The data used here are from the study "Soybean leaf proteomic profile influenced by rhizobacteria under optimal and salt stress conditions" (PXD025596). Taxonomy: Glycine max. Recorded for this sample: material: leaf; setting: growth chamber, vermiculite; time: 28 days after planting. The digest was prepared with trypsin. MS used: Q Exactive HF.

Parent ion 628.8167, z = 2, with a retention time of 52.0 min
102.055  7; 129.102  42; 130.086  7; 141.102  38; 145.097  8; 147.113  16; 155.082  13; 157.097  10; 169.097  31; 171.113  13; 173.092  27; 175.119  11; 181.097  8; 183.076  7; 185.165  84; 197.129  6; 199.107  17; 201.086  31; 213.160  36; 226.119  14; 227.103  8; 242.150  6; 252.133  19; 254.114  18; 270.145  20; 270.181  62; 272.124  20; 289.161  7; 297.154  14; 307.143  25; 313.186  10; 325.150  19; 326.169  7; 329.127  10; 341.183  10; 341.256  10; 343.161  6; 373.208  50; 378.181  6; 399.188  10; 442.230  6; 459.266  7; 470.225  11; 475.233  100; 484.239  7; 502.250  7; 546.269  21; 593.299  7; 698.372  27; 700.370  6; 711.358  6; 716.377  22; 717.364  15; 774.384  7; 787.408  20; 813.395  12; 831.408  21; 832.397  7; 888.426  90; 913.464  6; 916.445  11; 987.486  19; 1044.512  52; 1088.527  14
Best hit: APTAEAGLAPAC[Carbamidomethyl]K, 99%
Modifications: carbamidomethylation on C12 | Precursor mass error: -3.4 ppm | Cleavages seen: 11 of 12 | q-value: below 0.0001 | Neutral mass: 1255.619 Da | Residues whose order the peaks leave open: G7-L8
Peaks accounted for:
ion	m/z
E immonium	102.055
y1-18	129.102
y1-17	130.086
a2	141.102
y1	147.113
b2	169.097
a3	242.150
b3-18	252.133
internal-AEA-18	254.114
b3	270.145
internal-AEA	272.124
y2	307.143
a4	313.186
internal-PAC[Carbamidomethyl]	329.127
b4	341.183
y3	378.181
internal-PTAE	399.188
a5	442.230
b5	470.225
y4	475.233
y5	546.269
y12(2+)	593.299
b8	711.358
y7	716.377
y8	787.408
y9	916.445
y10	987.486
y11	1088.527
Apparently also in the isolation window: VIGVGGGGSNAVNR, charge 2, m/z 628.84; its peaks: y1 175.119, b2 213.160, b3 270.181, y2 289.161, y4 459.266, y7 717.364, y8 774.384, y9 831.408, y10 888.426, y12 1044.512